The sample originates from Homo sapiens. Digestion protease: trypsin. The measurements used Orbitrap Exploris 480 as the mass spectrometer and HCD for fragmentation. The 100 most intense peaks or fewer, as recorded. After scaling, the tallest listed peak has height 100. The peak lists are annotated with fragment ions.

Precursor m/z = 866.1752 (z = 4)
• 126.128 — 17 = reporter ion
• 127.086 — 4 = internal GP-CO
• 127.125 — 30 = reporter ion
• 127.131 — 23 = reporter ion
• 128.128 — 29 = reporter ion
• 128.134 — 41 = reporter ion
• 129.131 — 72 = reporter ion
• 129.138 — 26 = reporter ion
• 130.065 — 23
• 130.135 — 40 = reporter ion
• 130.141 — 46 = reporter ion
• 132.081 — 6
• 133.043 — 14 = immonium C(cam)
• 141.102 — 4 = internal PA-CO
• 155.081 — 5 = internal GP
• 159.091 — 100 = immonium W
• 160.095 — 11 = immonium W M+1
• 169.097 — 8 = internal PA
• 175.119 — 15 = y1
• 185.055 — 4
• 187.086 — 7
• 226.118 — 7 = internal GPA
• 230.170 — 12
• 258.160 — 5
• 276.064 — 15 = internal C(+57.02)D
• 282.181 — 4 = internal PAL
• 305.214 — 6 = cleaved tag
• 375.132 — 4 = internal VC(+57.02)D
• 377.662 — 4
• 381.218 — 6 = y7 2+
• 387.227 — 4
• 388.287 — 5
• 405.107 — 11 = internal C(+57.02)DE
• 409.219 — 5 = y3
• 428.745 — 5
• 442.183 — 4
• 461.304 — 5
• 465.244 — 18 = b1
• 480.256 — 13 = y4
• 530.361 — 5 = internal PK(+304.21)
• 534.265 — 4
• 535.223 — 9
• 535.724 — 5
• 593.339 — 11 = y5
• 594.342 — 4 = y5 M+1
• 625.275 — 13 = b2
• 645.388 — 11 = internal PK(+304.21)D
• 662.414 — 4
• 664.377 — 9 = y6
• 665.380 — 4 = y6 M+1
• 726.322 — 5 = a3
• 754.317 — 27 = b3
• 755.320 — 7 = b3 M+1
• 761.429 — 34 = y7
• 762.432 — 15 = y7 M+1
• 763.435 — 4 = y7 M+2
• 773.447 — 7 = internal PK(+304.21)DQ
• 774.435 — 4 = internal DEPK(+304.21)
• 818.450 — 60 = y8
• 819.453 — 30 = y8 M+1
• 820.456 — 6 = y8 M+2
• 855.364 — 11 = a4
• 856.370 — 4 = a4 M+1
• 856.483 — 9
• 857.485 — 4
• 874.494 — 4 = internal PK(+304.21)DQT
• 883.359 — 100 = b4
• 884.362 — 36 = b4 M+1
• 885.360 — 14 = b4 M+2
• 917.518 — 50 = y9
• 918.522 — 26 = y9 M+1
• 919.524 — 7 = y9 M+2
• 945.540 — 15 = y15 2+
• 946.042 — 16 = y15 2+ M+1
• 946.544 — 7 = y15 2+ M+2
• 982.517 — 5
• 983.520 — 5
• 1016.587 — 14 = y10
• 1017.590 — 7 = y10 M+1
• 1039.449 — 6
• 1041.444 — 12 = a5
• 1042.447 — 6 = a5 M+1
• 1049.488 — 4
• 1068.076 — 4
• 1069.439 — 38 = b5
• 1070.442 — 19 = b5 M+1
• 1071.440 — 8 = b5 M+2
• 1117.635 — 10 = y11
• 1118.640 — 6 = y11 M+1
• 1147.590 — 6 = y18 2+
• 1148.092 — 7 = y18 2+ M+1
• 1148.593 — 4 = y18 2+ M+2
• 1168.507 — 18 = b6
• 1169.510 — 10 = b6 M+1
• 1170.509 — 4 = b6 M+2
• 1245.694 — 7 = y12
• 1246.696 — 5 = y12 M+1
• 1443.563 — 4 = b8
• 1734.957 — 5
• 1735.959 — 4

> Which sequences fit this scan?
(+304.21)-C(+57.02)C(+57.02)EEWVC(+57.02)DEPK(+304.21)DQTVVGPALAAYR
ID confidence: 99%
Close rivals: none

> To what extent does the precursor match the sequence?
m/z calculated: 866.1750. Resulting error: +0.2 ppm.

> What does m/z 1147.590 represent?
mz=1147.590; ion=y18 2+; description=the last 18 residues (CDEPKDQTVVGPALAAYR), charge 2+